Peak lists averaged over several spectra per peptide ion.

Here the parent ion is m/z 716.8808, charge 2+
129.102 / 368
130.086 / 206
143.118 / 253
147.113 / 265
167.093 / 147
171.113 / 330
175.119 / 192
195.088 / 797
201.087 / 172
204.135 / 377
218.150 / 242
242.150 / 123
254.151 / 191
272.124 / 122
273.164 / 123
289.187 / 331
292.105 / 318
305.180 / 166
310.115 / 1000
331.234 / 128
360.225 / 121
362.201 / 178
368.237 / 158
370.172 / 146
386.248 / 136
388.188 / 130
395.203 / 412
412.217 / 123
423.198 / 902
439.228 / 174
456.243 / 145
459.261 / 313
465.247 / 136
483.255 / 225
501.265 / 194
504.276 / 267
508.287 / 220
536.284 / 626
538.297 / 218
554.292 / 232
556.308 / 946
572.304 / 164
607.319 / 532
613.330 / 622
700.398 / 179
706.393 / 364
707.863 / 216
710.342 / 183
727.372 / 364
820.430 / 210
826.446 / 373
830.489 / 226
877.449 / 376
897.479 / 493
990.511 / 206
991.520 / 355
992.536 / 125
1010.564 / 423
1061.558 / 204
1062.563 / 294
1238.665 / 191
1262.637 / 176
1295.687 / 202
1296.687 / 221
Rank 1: HGDILAVNGPPGTGK
Probability: 0.99
Lower-ranked matches: nothing close
PTMs: none | Intensity explained: 71% | Bonds covered: 14 of 14
Identified fragments:
y1-H2O: 129.102
y1-NH3: 130.086
internal AV-CO: 143.118
y1: 147.113
a2: 167.093
internal AV: 171.113
b2: 195.088
y2: 204.135
b3-H2O: 292.105
y3: 305.180
b3: 310.115
y4: 362.201
a4: 395.203
b4: 423.198
b9++: 439.228
y5: 459.261
a5: 508.287
b5: 536.284
y6-H2O: 538.297
y6: 556.308
b6: 607.319
y7: 613.330
b7: 706.393
prec-H2O++: 707.863
y8-NH3: 710.342
y8: 727.372
b8: 820.430
y9: 826.446
b9: 877.449
y10: 897.479
y11-H2O: 992.536
y11: 1010.564
y13: 1238.665
y14: 1295.687
y14 isotope: 1296.687

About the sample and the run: Sample from Escherichia coli. The technique used to fragment the peptides was HCD.